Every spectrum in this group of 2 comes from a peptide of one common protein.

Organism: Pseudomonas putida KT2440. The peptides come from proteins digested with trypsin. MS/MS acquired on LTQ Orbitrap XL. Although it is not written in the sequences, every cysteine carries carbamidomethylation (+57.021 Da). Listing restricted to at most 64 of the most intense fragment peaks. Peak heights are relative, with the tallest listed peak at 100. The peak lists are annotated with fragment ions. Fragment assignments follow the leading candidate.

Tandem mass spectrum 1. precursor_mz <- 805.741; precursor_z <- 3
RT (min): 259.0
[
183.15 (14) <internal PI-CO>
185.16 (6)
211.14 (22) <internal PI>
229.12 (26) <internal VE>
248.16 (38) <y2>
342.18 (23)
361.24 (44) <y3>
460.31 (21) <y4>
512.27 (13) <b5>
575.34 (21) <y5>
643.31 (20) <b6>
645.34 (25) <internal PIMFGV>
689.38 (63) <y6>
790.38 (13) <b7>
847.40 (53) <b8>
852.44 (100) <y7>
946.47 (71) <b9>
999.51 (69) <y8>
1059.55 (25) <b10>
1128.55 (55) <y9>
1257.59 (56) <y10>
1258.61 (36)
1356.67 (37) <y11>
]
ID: VSDPIMFGVIVEEFYNDVLTK
Assignment confidence: high
Could also be: none close

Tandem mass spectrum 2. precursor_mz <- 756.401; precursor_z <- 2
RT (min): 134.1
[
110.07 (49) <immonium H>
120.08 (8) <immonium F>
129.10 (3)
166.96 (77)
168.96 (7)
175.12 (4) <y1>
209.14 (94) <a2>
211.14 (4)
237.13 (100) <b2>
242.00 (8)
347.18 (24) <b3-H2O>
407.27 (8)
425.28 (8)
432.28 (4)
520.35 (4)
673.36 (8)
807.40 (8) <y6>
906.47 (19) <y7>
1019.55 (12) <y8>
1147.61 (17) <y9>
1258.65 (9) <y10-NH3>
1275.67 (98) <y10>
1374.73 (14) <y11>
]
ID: HVQQLVEENFLR
Assignment confidence: high
Could also be: none close

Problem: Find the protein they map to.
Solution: Isocitrate dehydrogenase [NADP] (idh, Q88FS1).

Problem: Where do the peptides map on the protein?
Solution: VSDPIMFGVIVEEFYNDVLTK (262-282), HVQQLVEENFLR (590-601).

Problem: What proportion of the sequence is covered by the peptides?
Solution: Residues covered: 33; residues in the protein: 741; coverage: 4%.